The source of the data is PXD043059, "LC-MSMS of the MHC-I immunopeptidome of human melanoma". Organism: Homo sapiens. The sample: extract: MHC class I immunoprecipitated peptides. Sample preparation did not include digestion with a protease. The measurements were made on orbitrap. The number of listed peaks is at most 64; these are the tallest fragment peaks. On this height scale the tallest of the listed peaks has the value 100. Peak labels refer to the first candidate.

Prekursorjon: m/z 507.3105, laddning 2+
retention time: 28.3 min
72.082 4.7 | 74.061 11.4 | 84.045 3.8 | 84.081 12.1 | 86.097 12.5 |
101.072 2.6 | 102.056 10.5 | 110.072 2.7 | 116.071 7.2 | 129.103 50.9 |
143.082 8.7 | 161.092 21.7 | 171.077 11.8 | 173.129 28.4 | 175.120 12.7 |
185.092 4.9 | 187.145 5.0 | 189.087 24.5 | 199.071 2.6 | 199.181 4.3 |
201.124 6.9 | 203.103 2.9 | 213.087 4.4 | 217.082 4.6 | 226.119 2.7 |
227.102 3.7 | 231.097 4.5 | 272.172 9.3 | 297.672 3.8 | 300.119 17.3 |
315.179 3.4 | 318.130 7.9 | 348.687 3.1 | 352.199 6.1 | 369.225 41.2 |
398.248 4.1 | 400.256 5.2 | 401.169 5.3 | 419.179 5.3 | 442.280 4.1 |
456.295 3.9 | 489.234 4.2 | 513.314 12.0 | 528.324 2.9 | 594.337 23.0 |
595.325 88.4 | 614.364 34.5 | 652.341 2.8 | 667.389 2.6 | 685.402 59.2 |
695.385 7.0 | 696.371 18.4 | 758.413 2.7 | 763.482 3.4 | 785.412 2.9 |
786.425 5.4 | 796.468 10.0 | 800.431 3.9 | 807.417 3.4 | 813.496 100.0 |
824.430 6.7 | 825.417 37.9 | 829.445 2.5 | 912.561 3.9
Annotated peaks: y1+ = 175.120, y4+ = 456.295, y5+ = 513.314, y6+ = 614.364, y7+ = 685.402, y8+ = 813.496, y9+ = 912.561, b2+ = 201.124, b4+ = 400.256, y7-H2O+ = 667.389, y8-NH3+ = 796.468, y8-H2O++ = 398.248, a1+ = 74.061, a2+ = 173.129, int(GPA) = 226.119, immonium V = 72.082, immonium K-NH3 = 84.081, immonium L/I = 86.097
Proposed peptide: TVKATGPALR, 0.99
Formula: C44H80N14O13 | Mass error: +3.5 ppm | Intensity explained: 39% | Bonds covered: 7 of 9 | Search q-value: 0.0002 | Organism: Homo sapiens | Precursor neutral mass: 1012.606 Da
Apparently also in the isolation window: TSETPQPPR [z=2] - b2+ = 189.087, y2+ = 272.172, b3+ = 318.130, y3+ = 369.225, b4+ = 419.179, y5+ = 594.337, y6+ = 695.385, y7+ = 824.430